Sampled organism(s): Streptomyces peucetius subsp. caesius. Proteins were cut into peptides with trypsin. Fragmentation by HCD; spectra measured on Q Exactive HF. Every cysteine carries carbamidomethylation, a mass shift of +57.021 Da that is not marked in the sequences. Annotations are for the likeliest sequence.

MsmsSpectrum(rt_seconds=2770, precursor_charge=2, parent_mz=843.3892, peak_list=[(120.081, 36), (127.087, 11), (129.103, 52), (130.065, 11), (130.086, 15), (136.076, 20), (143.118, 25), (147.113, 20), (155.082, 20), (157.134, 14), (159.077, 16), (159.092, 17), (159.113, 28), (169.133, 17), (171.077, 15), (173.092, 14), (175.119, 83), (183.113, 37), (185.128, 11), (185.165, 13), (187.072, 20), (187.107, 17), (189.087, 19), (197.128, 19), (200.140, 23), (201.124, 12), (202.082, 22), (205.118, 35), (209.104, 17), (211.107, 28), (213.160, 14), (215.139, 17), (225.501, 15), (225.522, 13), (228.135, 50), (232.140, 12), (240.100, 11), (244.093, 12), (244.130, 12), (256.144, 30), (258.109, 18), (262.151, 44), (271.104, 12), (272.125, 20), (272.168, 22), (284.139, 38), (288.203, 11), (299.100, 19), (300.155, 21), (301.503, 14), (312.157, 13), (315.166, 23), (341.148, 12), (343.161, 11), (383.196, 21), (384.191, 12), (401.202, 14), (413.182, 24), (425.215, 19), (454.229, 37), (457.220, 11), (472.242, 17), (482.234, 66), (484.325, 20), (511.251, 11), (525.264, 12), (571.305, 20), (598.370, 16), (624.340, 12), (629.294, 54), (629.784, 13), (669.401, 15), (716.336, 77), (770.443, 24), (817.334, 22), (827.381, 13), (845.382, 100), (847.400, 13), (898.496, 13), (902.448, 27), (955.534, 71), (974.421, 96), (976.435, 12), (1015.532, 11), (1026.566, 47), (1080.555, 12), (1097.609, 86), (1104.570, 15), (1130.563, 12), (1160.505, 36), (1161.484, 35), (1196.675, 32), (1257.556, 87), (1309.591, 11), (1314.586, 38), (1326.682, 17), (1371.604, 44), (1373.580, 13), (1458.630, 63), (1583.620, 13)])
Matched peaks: 175.119 [y1]; 262.151 [y2]; 425.215 [y3]; 482.234 [y4]; 716.336 [y6]; 845.382 [y7]; 974.421 [y8]; 1160.505 [y9]; 1257.556 [y10]; 1314.586 [y11]; 1371.604 [y12]; 1458.630 [y13]; 228.135 [b2]; 315.166 [b3]; 211.107 [b2-NH3]; 200.140 [a2]; 202.082 [internal-SGG]; 413.182 [internal-PWE]; 120.081 [F immonium]; 136.076 [Y immonium]; 159.092 [W immonium]
Peptide: LNSGGPWEESFGYSR
Conf.: 90%
PTMs: none; Elemental formula: C75H104N20O25; Monoisotopic mass: 1684.7481 Da; Mass error: +9.3 ppm; Backbone bonds with an ion: 12 of 14; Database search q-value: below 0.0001; Neutral mass: 1684.764 Da; Residues whose order the peaks leave open: L1-N2, S10-F11